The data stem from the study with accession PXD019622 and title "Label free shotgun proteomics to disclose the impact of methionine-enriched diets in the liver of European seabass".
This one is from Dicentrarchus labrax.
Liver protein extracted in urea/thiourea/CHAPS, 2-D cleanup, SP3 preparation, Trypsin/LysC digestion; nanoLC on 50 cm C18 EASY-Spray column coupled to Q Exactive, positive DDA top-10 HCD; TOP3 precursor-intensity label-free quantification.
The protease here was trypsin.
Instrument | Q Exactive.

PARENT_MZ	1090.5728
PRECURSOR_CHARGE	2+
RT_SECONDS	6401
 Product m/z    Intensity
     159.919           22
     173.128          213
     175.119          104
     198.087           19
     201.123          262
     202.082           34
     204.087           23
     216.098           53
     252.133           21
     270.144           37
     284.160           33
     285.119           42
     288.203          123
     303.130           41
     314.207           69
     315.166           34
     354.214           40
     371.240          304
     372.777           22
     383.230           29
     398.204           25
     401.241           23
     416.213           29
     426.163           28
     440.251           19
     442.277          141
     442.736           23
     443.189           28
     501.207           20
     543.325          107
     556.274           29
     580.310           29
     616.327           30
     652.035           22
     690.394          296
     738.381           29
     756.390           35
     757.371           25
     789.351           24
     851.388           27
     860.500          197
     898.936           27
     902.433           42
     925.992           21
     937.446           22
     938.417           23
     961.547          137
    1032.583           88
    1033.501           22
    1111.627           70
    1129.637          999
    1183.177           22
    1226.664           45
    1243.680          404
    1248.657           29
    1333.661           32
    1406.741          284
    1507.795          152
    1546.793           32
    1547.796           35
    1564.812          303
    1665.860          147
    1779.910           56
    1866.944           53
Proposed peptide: TVLSNTGTYNPATGIFTAPVR
Posterior probability: 0.99
Calculated monoisotopic mass: 2179.1273 Da | Precursor error: +1.7 ppm | Protein's organism: Dicentrarchus labrax
Interpreted peaks: 175.12 -> y1; 371.24 -> y3; 442.28 -> y4; 543.33 -> y5; 690.39 -> y6; 860.50 -> y8; 961.55 -> y9; 1032.58 -> y10; 1129.64 -> y11; 1243.68 -> y12; 1406.74 -> y13; 1507.80 -> y14; 1564.81 -> y15; 1665.86 -> y16; 1779.91 -> y17; 1866.94 -> y18; 201.12 -> b2; 314.21 -> b3; 401.24 -> b4; 616.33 -> b6; 354.21 -> y3-NH3; 1111.63 -> y11-H2O; 1226.66 -> y12-NH3; 1546.79 -> y15-H2O; 1547.80 -> y15-NH3; 383.23 -> b4-H2O; 756.39 -> b8-H2O; 757.37 -> b8-NH3; 1033.50 -> b10-H2O; 173.13 -> a2; 198.09 -> internal-NT-H2O; 202.08 -> internal-SN; 216.10 -> internal-NT; 252.13 -> internal-PAT-H2O; 270.14 -> internal-PAT; 285.12 -> internal-SNT-H2O; 303.13 -> internal-SNT; 315.17 -> internal-LSN; 416.21 -> internal-LSNT; 440.25 -> internal-PATGI